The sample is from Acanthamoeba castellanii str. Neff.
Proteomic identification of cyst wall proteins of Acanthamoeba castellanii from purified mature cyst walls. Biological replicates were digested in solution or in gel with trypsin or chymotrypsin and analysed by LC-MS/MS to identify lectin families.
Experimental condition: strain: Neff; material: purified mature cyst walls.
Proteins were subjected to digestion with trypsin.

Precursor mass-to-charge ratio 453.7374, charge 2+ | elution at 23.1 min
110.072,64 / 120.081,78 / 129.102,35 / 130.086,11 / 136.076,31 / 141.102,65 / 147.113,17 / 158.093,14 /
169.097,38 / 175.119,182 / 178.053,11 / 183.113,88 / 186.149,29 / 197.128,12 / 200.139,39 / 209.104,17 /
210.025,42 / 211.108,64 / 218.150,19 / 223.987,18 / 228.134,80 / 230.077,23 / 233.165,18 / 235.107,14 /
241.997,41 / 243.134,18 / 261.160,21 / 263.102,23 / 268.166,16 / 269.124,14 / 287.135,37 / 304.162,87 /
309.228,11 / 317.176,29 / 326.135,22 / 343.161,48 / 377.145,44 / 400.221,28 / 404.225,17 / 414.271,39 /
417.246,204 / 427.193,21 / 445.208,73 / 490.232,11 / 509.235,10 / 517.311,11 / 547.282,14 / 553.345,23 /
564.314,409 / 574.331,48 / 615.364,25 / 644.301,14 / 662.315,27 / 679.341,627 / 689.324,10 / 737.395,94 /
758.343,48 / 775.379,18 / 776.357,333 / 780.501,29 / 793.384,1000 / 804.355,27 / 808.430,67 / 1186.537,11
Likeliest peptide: INDFLER, confident, 99%
Mods: none | Molecular formula: C40H63N11O13 | Precursor mass error: -0.5 ppm | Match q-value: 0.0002 | Source protein: Ribosomal protein S4, putative (ACA1_365780, L8GLU0) | Residues: 93-99 | Neutral mass: 905.460 Da | Residues whose order the peaks leave open: none
Peak assignments: 175.12 -> y1, 304.16 -> y2, 417.25 -> y3, 564.31 -> y4, 679.34 -> y5, 793.38 -> y6, 228.13 -> b2, 343.16 -> b3, 490.23 -> b4, 158.09 -> y1-NH3, 287.14 -> y2-NH3, 400.22 -> y3-NH3, 662.32 -> y5-NH3, 775.38 -> y6-H2O, 776.36 -> y6-NH3, 211.11 -> b2-NH3, 326.14 -> b3-NH3, 200.14 -> a2, 230.08 -> int(ND), 233.17 -> int(FL-CO), 235.11 -> int(DF-CO), 243.13 -> int(LE), 261.16 -> int(FL), 263.10 -> int(DF), 377.15 -> int(NDF), 120.08 -> immonium F